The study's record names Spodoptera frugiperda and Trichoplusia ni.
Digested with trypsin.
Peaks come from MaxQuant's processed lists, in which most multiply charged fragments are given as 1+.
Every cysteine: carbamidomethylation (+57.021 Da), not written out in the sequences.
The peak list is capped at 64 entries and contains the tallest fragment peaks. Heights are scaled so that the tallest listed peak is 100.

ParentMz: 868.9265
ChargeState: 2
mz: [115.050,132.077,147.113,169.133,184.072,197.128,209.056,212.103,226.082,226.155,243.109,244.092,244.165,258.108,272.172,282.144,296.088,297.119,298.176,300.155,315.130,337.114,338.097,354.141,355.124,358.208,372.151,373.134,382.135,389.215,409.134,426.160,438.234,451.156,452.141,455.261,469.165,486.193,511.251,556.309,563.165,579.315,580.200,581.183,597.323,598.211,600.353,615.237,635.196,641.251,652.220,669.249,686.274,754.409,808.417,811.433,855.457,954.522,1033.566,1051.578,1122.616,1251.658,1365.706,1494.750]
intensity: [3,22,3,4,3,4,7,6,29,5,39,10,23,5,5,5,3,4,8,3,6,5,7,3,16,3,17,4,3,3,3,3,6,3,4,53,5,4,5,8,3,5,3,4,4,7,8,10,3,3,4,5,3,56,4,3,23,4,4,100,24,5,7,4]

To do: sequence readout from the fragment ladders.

With a charge of 2+, the precursor at m/z 868.9265 amounts to 1735.838 Da as a neutral molecule.

The y ions, taken from the C-terminus, build up from water plus a proton (19.018):
y1 147.113: +128.095 = K
y2 244.165: +97.052 = P
y3 358.208: +114.043 = N
y4 455.261: +97.053 = P
y5 556.309: +101.048 = T
y7 754.409: +198.100 = maybe P + T; order not shown
y8 855.457: +101.048 = T
y9 954.522: +99.065 = V
y10 1051.578: +97.056 = P
y11 1122.616: +71.038 = A
y12 1251.658: +129.042 = E
y13 1365.706: +114.048 = N
y14 1494.750: +129.044 = E
Step from the final y ion to the whole peptide (MH+): 242.10 = maybe N + Q; order not shown

The b series goes from the N-terminus, and its starting value is a proton (1.007):
b2 243.109: +242.102 = maybe N + Q; order not shown
b3 372.151: +129.042 = E
b4 486.193: +114.042 = N
b5 615.237: +129.044 = E
b6 686.274: +71.037 = A

Result: (242.102 Da)ENEAPVT(198.100 Da)TPNPK, incomplete where a mass is shown.

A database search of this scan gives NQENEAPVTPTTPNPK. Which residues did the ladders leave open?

NQ accounts for the 242.102 gap (calc. 242.102).
PT accounts for the 198.100 gap (calc. 198.100).
Calculated mass 1735.838 Da; observed 1735.838 Da.

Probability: 99%
Ions assigned:
y1 147.113
y2 244.165
y3 358.208
y4 455.261
y5 556.309
y7 754.409
y8 855.457
y9 954.522
y10 1051.578
y11 1122.616
y12 1251.658
y13 1365.706
y14 1494.750
b2 243.109
b3 372.151
b4 486.193
b5 615.237
b6 686.274
y2-H2O 226.155
y4-NH3 438.234
y10-H2O 1033.566
b2-NH3 226.082
b3-H2O 354.141
b3-NH3 355.124
b4-NH3 469.165
b5-NH3 598.211
b6-NH3 669.249
int(PV-CO) 169.133
int(PV) 197.128
int(PN) 212.103
int(EN) 244.092
int(QE) 258.108
int(TPT-H2O) 282.144
int(NEA-H2O) 297.119
int(PVT) 298.176
int(TPT) 300.155
int(NEA) 315.130
int(ENE) 373.134
int(PTTPN) 511.251
int(PVTPTT) 597.323